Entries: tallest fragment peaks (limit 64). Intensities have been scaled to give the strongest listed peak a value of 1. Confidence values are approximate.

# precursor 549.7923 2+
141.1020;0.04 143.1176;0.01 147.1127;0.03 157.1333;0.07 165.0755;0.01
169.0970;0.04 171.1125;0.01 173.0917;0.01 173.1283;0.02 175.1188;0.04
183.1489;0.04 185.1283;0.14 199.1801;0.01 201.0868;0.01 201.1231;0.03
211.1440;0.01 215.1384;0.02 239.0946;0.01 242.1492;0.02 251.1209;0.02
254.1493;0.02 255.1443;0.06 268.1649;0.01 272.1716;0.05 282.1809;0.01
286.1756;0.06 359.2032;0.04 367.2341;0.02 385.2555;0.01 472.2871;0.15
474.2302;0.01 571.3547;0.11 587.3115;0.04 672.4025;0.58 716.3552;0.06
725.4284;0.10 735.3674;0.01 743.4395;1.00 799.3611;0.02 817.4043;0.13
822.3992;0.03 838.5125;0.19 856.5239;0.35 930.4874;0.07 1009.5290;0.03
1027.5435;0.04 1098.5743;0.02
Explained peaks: y7 817.40; y8 930.49; y6 716.36; y2-NH3 255.14; y2 272.17; y1 175.12; y5 587.31; a2 141.10; y9 1027.54; b2 169.10; y3 359.20; y9-H2O 1009.53; parent 1098.57; y4 474.23; b3 282.18
Best candidate: APLTELDSPR (0.99)
Chemical formula: C47H79N13O17 | Precursor error: -1.5 ppm | Protein match: Cell cycle checkpoint protein RAD17 (Rad17, Q6NXW6) | Organism: Mus musculus | Order not fixed by the main ion series: none

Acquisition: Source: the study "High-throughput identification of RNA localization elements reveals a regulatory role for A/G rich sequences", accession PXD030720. Organism(s): Mus musculus. Conditions of this sample: material: RNA pull-down eluate from differentiated neuronal cell lysate; extract: desthiobiotinylated RNA affinity purification. The proteins underwent trypsin digestion. Measurements were performed with Q Exactive HF as the instrument. Peaks come from MaxQuant's processed lists, in which most multiply charged fragments are given as 1+.